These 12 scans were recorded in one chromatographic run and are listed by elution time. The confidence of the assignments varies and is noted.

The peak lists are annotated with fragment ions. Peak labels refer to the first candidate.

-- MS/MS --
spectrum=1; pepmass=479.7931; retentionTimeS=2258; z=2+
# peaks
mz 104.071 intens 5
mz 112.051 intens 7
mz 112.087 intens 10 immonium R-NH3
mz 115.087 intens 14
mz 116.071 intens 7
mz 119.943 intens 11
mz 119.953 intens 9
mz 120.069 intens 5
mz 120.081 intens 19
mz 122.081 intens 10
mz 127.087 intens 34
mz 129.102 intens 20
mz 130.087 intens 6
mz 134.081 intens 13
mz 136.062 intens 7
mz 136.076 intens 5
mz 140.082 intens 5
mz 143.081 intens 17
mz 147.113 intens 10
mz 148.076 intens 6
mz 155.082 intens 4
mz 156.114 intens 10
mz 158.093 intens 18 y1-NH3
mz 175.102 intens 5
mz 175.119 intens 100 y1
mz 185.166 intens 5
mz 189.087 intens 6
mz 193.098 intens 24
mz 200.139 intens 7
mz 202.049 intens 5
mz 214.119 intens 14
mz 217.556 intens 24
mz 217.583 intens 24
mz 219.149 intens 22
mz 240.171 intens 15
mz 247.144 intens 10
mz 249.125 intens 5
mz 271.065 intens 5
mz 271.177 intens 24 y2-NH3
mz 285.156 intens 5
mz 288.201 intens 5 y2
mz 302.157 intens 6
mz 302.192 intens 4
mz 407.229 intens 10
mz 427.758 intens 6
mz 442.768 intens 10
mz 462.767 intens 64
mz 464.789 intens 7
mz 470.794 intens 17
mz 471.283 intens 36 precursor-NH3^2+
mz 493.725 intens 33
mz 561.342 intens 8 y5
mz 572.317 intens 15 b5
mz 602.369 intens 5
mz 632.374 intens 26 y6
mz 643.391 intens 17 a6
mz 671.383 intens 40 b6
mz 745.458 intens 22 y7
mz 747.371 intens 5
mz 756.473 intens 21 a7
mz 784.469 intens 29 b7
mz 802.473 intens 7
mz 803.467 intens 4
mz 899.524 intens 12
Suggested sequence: [Carbamidomethyl]-RLASSVLR (likely, 65%); or anything else (long shot, 35%)

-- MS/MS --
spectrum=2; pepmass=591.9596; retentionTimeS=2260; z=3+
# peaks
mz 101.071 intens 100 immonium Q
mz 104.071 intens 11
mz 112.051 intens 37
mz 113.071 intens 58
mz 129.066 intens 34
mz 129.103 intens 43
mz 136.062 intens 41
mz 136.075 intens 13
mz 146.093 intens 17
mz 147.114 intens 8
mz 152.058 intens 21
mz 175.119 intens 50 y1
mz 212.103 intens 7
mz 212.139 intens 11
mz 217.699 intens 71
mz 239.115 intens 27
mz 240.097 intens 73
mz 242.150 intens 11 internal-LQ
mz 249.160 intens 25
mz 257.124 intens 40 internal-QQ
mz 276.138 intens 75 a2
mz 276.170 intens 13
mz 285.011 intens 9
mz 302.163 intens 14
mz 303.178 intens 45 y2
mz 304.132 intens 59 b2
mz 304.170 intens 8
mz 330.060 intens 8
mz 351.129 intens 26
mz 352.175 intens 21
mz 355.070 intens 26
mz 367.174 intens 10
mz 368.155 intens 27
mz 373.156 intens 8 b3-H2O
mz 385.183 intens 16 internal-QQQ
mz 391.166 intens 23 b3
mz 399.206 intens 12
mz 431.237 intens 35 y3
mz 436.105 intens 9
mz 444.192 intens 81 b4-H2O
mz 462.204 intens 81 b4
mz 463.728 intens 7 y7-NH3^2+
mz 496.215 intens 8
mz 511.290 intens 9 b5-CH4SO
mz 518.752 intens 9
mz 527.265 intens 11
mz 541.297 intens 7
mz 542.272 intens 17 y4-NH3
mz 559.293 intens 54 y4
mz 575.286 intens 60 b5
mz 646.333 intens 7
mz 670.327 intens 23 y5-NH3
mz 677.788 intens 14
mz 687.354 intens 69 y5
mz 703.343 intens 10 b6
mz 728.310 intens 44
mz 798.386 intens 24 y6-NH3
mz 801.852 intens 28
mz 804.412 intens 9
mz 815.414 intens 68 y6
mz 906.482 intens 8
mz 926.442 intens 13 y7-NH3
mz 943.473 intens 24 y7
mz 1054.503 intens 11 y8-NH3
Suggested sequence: [Carbamidomethyl]-M[Oxidation]VSALQQQQQQQQR (likely, 70%); or anything else (long shot, 30%)

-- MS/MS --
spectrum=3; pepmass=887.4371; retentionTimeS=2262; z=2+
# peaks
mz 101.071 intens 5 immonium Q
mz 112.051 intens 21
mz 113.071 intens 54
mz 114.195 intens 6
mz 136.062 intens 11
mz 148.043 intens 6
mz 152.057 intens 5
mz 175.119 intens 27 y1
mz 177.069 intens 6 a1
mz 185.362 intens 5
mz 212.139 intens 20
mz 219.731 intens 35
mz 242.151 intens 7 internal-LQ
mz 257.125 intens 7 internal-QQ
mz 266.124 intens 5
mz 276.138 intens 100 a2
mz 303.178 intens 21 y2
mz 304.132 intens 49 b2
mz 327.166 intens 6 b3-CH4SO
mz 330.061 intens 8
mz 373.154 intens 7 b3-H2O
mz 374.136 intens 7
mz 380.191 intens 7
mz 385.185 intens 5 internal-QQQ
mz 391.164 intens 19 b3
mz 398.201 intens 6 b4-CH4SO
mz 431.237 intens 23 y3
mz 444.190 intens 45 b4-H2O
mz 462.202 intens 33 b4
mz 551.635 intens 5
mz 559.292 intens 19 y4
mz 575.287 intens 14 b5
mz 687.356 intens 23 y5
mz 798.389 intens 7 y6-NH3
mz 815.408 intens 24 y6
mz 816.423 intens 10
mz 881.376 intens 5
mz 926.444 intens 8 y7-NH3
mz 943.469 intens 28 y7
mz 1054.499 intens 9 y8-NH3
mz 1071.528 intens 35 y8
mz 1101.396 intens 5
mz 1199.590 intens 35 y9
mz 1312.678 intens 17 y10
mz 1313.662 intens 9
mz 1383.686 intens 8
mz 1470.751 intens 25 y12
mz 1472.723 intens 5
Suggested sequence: [Carbamidomethyl]-M[Oxidation]VSALQQQQQQQQR (likely, 70%); or anything else (long shot, 30%)

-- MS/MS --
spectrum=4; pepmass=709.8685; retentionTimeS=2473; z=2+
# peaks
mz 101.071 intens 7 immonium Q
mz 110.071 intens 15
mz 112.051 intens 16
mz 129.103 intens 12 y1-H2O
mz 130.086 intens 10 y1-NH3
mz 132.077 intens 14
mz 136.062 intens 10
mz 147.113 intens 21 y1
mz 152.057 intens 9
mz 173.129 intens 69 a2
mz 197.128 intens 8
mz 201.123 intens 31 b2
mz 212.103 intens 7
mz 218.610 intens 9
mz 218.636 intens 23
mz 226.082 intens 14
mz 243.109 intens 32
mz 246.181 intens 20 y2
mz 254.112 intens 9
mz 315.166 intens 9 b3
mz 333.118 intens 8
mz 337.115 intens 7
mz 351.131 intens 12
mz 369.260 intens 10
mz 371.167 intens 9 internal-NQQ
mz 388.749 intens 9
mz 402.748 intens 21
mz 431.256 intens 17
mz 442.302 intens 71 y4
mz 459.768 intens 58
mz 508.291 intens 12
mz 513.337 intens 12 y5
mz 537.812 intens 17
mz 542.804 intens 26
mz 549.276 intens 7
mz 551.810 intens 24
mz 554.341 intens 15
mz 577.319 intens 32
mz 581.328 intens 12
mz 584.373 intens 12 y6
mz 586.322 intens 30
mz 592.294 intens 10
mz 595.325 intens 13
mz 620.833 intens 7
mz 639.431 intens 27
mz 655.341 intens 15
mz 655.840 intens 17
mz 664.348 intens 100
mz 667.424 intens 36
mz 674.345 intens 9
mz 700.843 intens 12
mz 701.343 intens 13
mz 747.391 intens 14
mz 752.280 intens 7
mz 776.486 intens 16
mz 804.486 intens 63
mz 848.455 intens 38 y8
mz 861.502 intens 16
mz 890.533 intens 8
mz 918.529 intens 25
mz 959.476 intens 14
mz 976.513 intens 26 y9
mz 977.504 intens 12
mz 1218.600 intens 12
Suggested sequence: TVNQQTM[Dioxidation]AAPVVK (very likely, 90%)
Modified residues: dioxidation on M7
Elemental formula: C59H103N17O21S
Matched intensity: 27%
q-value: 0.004
Stretches of unproven order: T1-V2, T6-M7, P10-V11

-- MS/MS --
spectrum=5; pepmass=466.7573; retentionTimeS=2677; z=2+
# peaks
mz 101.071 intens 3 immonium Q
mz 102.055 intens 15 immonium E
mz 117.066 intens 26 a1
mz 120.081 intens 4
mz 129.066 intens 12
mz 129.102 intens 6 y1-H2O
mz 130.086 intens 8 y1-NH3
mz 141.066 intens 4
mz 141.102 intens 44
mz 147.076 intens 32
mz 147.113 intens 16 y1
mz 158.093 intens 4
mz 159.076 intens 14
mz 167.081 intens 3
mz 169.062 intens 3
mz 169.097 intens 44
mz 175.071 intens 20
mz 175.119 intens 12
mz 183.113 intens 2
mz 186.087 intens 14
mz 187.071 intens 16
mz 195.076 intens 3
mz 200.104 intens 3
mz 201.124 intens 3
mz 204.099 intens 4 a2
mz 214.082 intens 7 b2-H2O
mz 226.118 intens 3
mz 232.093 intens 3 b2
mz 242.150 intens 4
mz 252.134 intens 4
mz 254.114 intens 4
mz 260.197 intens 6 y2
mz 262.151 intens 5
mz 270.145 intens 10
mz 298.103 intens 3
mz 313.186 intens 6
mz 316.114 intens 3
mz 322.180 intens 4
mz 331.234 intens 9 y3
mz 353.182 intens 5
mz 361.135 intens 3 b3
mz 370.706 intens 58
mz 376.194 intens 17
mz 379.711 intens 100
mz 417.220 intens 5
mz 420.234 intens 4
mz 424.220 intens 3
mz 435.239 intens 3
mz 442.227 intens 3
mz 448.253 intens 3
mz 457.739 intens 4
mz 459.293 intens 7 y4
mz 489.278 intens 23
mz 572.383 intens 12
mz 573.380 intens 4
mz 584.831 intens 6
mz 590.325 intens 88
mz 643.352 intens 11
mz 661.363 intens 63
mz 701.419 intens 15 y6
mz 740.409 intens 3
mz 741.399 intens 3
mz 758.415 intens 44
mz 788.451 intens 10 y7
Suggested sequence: [Carbamidomethyl]-SSELQAIK (toss-up, 40%); or anything else (toss-up, 60%)

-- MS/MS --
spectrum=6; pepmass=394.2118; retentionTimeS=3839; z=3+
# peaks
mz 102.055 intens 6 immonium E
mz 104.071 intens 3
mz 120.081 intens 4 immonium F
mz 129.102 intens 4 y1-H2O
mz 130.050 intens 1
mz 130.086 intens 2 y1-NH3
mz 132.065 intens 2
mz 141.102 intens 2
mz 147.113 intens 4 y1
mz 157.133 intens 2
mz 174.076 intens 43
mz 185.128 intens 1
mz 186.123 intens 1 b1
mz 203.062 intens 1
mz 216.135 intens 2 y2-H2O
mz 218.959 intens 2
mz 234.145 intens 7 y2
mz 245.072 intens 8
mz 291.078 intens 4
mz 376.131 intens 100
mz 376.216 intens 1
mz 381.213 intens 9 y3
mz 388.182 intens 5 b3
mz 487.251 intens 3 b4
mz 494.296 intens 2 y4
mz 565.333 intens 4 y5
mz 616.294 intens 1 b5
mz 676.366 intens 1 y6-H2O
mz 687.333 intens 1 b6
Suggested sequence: [Carbamidomethyl]-KSDVEAIFSK (likely, 70%); or anything else (long shot, 30%)

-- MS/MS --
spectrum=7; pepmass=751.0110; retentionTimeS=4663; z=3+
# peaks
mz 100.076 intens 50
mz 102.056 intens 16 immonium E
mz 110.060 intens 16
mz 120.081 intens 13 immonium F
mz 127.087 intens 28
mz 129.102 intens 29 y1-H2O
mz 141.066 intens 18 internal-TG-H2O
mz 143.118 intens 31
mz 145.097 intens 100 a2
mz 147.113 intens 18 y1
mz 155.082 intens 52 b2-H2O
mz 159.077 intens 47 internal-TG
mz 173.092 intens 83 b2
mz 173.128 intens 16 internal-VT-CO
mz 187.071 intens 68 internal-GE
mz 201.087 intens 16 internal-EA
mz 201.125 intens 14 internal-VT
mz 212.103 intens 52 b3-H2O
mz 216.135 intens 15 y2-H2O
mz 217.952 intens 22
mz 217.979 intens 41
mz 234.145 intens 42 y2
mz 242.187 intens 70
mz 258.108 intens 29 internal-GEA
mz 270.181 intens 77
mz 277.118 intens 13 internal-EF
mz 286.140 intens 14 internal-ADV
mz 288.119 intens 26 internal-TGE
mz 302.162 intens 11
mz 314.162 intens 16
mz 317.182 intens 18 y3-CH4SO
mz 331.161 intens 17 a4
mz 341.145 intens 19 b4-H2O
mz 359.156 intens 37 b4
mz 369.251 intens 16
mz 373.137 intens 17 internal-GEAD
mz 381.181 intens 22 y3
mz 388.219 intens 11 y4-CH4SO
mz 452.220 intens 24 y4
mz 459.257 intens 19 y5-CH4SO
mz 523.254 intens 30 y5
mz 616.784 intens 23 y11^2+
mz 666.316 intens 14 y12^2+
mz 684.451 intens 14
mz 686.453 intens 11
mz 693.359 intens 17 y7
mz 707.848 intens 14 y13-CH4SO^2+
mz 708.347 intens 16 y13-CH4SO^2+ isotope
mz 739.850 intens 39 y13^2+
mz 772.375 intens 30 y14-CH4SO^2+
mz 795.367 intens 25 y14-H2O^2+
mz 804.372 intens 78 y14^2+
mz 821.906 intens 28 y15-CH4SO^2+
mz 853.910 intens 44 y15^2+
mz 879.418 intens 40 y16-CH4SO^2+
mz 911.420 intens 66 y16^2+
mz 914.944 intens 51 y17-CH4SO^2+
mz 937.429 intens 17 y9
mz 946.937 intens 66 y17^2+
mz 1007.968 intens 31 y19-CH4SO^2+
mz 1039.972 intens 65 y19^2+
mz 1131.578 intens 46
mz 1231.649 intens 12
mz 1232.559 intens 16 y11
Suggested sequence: ATGEADVEFVTH[Carbamidomethyl]EDAVAAM[Oxidation]SK (likely, 70%); or anything else (long shot, 30%)

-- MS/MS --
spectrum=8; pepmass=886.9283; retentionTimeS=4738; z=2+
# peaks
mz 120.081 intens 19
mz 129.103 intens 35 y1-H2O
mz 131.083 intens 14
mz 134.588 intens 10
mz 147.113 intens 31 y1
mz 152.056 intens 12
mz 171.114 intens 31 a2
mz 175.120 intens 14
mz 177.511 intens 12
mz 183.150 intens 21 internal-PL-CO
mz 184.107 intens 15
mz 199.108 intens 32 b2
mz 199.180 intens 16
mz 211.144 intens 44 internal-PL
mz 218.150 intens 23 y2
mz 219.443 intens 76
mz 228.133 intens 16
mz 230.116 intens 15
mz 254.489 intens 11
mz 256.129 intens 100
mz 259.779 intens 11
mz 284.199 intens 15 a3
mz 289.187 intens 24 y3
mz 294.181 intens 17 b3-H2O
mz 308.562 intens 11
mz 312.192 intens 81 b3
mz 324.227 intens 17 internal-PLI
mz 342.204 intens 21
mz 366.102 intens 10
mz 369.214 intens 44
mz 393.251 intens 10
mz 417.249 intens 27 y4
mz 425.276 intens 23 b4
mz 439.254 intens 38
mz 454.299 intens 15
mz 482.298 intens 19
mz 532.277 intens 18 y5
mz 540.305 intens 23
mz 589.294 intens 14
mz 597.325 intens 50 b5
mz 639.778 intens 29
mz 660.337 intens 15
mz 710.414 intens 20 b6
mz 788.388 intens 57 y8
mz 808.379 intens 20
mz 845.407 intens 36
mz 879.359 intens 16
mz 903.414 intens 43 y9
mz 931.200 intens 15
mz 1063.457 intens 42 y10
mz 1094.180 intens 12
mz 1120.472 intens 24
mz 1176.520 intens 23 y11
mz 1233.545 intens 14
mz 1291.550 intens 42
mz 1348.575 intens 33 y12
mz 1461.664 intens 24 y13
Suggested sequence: TPLID[Carbamidomethyl]LC[Carbamidomethyl]DGQADQAAK (toss-up, 60%); or [Carbamidomethyl]-TPLIDLC[Carbamidomethyl]DGQADQAAK (long shot, 5%); or anything else (long shot, 35%)
These differ only in where the modification sits.

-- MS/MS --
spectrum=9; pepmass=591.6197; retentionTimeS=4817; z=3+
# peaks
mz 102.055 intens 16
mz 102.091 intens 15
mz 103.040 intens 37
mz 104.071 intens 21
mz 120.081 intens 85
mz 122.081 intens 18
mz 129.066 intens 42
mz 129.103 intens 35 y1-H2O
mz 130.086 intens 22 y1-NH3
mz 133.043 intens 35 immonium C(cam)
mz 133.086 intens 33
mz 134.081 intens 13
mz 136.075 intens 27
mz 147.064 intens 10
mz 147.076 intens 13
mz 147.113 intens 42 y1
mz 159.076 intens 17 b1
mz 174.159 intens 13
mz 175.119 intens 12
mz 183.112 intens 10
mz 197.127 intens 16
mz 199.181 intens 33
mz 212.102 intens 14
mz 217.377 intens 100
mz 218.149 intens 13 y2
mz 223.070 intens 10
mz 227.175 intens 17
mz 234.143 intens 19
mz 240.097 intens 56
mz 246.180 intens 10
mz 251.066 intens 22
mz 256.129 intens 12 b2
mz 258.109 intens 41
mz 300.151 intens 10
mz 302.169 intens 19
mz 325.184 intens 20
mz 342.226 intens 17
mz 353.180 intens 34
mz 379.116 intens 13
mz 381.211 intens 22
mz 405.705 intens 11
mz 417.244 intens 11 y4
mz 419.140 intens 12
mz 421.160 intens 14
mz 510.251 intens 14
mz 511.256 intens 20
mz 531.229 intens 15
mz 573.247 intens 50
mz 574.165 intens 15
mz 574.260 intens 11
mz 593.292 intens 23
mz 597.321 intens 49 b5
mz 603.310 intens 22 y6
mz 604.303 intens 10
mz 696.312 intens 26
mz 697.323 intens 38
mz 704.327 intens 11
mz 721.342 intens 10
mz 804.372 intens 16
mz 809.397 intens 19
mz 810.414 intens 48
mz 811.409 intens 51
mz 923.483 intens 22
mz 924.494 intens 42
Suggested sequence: [Carbamidomethyl]-TPLIDLC[Carbamidomethyl]DGQADQAAK (toss-up, 40%); or anything else (toss-up, 60%)

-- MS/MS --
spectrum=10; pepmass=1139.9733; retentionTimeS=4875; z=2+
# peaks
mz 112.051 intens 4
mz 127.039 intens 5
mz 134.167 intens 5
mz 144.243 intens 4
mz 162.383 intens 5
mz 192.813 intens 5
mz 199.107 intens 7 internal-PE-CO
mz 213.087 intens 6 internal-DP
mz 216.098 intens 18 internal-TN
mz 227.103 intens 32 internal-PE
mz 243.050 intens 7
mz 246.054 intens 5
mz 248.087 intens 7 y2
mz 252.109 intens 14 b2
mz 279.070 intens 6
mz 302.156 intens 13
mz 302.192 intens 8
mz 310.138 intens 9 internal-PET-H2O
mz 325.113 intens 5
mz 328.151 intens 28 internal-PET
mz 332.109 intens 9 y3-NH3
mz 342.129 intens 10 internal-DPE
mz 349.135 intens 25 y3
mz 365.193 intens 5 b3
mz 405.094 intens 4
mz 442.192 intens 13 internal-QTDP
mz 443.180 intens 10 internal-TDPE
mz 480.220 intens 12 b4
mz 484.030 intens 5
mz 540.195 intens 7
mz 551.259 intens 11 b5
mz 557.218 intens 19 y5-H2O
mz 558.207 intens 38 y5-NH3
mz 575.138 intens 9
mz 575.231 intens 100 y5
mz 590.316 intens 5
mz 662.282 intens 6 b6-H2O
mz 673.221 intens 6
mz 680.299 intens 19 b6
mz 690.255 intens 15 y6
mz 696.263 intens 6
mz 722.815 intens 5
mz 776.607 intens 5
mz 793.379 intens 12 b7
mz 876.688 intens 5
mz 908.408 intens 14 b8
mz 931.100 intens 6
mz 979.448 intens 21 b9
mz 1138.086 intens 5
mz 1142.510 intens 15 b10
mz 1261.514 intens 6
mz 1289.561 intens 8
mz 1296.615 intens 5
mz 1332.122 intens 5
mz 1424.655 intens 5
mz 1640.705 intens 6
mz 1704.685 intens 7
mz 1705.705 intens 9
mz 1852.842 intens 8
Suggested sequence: [Carbamidomethyl]-GHLDAELDAYM[Oxidation]AQTDPETND (toss-up, 60%); or GH[Carbamidomethyl]LDAELDAYM[Oxidation]AQTDPETND (long shot, 10%); or anything else (long shot, 30%)
These differ only in where the modification sits.

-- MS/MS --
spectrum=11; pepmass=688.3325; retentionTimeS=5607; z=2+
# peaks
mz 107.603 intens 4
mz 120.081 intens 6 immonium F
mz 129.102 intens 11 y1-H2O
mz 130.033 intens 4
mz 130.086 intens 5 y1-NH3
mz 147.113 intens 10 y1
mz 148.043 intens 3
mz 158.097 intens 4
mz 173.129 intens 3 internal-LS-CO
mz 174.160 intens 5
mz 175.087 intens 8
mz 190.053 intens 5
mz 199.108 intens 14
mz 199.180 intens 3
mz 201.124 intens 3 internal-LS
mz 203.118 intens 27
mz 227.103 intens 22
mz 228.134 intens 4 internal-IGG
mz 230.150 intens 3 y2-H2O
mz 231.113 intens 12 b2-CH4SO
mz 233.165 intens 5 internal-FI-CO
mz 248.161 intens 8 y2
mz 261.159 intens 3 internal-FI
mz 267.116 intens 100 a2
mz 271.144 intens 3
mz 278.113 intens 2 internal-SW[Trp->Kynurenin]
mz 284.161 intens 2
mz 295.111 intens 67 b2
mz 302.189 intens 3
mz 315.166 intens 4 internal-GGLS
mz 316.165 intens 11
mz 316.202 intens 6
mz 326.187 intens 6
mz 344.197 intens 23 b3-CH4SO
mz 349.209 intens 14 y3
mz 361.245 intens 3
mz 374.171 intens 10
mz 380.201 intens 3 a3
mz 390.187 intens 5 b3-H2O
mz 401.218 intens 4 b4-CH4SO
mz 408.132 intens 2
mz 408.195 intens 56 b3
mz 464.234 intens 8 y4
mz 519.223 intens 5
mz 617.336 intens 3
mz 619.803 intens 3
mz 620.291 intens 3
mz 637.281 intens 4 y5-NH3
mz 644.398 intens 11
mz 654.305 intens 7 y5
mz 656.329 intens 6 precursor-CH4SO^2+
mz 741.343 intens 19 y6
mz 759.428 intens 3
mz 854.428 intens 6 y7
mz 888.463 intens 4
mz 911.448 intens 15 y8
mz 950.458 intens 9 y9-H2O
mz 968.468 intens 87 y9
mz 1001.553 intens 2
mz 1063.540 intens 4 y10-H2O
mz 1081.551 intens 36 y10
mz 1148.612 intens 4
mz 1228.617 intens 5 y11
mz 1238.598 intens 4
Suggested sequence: M[Oxidation]FIGGLSW[Trp->Kynurenin]DTTK (very likely, 90%)
Modified residues: oxidation on M1 and oxidation to kynurenine on W8
Elemental formula: C61H94N14O20S
Matched intensity: 75%
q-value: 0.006
Stretches of unproven order: none

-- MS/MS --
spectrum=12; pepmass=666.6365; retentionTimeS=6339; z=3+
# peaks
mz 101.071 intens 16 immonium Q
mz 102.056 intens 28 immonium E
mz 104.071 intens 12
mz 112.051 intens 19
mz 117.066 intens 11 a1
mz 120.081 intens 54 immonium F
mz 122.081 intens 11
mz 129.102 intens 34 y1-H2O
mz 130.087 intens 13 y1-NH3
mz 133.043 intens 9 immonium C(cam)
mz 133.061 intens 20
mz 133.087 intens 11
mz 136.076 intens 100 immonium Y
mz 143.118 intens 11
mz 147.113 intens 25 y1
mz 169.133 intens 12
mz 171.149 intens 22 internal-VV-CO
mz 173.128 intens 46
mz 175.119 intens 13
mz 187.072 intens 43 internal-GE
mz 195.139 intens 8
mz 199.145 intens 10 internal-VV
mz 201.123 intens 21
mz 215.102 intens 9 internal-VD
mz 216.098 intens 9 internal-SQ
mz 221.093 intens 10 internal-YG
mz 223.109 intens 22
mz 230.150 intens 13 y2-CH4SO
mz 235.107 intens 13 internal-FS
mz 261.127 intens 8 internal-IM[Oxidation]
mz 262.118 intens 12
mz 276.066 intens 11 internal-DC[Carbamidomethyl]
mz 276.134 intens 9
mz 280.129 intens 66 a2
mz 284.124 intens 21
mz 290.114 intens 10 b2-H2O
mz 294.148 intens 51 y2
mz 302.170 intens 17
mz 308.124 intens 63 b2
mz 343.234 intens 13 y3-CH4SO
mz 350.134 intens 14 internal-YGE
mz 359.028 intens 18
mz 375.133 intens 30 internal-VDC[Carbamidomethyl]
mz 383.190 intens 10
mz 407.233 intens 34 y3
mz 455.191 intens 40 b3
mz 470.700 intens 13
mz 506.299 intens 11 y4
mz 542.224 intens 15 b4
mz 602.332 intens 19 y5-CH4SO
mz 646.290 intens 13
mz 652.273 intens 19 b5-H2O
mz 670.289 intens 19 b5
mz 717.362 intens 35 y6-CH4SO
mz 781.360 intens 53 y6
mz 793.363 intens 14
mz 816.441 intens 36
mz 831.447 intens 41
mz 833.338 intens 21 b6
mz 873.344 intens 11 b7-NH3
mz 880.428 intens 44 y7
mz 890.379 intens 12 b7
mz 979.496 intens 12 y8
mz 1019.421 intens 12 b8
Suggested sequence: [Carbamidomethyl]-SYFSQYGEVVDC[Carbamidomethyl]VIM[Oxidation]K (likely, 75%); or anything else (long shot, 25%)

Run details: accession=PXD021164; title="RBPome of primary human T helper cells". The sample material stems from Homo sapiens. The study maps RNA-binding proteins (the RBPome) of primary T helper cells by UV crosslinking followed by oligo-dT RNA interactome capture and orthogonal organic phase separation. This human RNA interactome capture subset compares UV-crosslinked with non-crosslinked CD4+ T cell blasts cultured under TH0 conditions from separate donors, plus one induced regulatory T cell sample. Experimental condition: material: induced regulatory CD4+ T cells; treatment: UV crosslinking; extract: oligo-dT RNA interactome capture eluate, RNase treated. Proteolytic enzyme: trypsin. The instrument was Q Exactive HF, and the fragmentation method was HCD.